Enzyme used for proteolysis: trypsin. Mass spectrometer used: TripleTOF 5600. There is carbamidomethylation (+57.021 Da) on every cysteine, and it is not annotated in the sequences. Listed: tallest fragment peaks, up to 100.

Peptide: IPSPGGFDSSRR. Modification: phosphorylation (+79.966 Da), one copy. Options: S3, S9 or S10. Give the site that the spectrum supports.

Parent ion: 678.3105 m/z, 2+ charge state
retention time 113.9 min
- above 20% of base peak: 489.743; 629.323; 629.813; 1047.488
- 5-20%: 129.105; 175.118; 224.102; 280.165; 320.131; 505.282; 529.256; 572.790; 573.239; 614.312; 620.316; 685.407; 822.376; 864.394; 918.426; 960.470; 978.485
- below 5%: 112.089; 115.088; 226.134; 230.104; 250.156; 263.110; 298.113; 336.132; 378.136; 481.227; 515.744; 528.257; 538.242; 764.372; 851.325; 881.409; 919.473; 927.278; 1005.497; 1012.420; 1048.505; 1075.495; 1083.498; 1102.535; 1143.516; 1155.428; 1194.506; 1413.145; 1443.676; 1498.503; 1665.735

The modification lies on S3, hence IPS[Phospho]PGGFDSSRR. Fits S3, not S9: y_9++ at 489.743, y_4 at 505.282 and y_5 at 620.316. S3, not S10, is consistent with y_9++ at 489.743, y_4 at 505.282 and y_5 at 620.316.

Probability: 99%
Ion assignments:
* 175.12 = y_1
* 505.28 = y_4
* 620.32 = y_5
* 881.41 = y_8
* 978.49 = y_9
* 489.74 = y_9++
* 573.24 = y_10++
* 378.14 = b_3
* 851.33 = b_8
* 864.39 = y_8-NH3
* 960.47 = y_9-H2O
* 481.23 = y_9-NH3++
* 1047.49 = y_10-H3PO4
* 572.79 = y_11-H3PO4++
* 280.17 = b_3-H3PO4
* 629.32 = parent-H3PO4++